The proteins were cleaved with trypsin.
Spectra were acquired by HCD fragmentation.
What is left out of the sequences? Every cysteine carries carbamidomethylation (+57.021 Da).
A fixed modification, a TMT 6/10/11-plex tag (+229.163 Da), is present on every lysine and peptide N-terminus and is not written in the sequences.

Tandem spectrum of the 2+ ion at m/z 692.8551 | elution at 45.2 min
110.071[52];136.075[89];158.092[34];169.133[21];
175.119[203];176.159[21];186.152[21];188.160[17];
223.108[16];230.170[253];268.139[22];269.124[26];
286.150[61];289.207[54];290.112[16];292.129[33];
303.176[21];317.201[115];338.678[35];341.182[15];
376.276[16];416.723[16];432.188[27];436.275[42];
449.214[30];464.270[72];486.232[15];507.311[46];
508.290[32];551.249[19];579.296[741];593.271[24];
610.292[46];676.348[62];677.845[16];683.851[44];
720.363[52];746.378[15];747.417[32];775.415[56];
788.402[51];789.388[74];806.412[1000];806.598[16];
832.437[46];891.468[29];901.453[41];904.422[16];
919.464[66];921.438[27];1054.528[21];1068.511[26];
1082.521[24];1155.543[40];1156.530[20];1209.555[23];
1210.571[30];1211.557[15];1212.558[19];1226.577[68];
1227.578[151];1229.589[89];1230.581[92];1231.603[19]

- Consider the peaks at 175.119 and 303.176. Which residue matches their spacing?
  The peaks are 128.057 apart, matching glutamine (Q) with residue mass 128.059.

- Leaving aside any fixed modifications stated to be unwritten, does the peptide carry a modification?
  No, none.

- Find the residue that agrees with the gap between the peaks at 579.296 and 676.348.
  Gap of 97.052 observed, consistent with residue mass 97.053 for proline (P).

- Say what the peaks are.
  {"imm Y": 136.08, "y1-NH3": 158.09, "y1": 175.12, "tag ion": 230.17, "y2-NH3": 286.15, "a1": 289.21, "int. YQ": 292.13, "y2": 303.18, "b1": 317.20, "int. PVGS": 341.18, "a2": 436.28, "y3-NH3": 449.21, "b2": 464.27, "b3": 579.30, "y5-NH3": 593.27, "y5": 610.29, "b4": 676.35, "prec-H2O^2": 683.85, "a5": 747.42, "b5": 775.42, "y7-H2O": 788.40, "y7-NH3": 789.39, "y7": 806.41, "b6": 832.44, "a7": 891.47, "b7-H2O": 901.45, "y8-NH3": 904.42, "b7": 919.46, "y8": 921.44, "y9": 1068.51, "b8": 1082.52}

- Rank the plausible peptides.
  SFDPVGSYQR
Chance of being right: 99%

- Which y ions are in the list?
  y1, y2, y5, y7, y8 and y9.

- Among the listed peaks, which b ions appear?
  b1, b2, b3, b4, b5, b6, b7 and b8.